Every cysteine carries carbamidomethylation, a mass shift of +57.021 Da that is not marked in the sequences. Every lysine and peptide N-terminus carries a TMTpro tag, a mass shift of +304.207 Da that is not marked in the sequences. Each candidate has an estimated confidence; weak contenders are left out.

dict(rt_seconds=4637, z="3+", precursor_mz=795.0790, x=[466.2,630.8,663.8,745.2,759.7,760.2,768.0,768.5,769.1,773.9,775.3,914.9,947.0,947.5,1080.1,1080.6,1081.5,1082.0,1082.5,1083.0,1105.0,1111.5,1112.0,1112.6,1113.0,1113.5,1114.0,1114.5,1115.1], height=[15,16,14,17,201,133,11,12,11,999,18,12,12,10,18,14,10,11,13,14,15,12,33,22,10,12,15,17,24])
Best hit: ADEVQM[Oxidation]ELSERPLGVFSR
Probability: 90%
Modified residues: oxidation on M6
Intensity explained: 12%
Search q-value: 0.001
From protein: Putative heat shock protein (KY5_7554, A0A291QLZ7)
Species: Streptomyces formicae
Observed mass: 2382.215 Da
Fragment assignments:
- 759.7: y13-18^2

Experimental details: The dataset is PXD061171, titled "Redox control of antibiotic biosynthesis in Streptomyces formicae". Sample: Streptomyces formicae. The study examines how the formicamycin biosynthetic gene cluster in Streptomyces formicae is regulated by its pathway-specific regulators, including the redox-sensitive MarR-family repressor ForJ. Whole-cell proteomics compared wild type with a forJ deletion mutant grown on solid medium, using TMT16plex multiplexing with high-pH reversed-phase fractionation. Conditions of this sample: material: whole-cell biomass; medium: SFM agar; time: 5 days growth. Digestion was done with trypsin. Instrument used: Orbitrap Eclipse. Fragmentation used: CID. Fragments were measured at unit resolution, so match them within 0.5 m/z.